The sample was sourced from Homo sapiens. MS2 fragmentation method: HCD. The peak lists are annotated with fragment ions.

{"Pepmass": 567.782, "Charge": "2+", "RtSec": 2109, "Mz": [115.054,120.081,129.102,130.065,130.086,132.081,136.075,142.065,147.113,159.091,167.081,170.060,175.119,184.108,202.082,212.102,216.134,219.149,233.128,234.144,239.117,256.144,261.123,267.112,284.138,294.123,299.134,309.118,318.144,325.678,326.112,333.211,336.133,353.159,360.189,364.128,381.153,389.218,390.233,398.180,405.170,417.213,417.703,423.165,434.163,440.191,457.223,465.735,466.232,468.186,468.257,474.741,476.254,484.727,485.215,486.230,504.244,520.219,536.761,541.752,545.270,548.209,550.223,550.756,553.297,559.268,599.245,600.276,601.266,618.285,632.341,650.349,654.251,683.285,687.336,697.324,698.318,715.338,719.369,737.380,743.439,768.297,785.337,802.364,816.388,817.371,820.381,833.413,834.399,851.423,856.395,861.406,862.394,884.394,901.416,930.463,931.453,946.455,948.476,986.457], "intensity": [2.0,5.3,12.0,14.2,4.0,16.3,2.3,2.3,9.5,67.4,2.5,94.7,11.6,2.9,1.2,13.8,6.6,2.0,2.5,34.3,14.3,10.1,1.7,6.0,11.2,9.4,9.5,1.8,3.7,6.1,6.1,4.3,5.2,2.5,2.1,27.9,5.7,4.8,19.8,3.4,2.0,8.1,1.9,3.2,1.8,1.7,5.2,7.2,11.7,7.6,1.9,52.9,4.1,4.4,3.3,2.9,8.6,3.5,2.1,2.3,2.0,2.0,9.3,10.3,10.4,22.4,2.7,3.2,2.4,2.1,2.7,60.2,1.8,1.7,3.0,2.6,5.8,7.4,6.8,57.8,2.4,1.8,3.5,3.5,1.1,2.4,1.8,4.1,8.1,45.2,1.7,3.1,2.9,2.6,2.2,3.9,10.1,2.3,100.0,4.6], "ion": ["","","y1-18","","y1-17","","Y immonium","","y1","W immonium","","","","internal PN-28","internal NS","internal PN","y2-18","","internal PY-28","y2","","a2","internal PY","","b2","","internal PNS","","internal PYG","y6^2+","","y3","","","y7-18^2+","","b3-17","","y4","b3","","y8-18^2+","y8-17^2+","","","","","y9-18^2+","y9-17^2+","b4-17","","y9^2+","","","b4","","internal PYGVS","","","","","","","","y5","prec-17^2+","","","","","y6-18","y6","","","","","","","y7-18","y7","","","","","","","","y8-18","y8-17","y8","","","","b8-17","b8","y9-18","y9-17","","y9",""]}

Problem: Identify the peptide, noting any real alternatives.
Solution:
- WPNSPYGVSK (confidence 99%)

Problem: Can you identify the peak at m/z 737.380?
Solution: m/z 737.380 represents y7, namely the last 7 residues (SPYGVSK), charge 1+.

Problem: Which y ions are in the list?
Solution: y1, y2, y3, y4, y5, y6, y7, y8 and y9.

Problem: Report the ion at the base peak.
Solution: m/z 948.476 is due to y9, that is, the last 9 residues (PNSPYGVSK), charge 1+.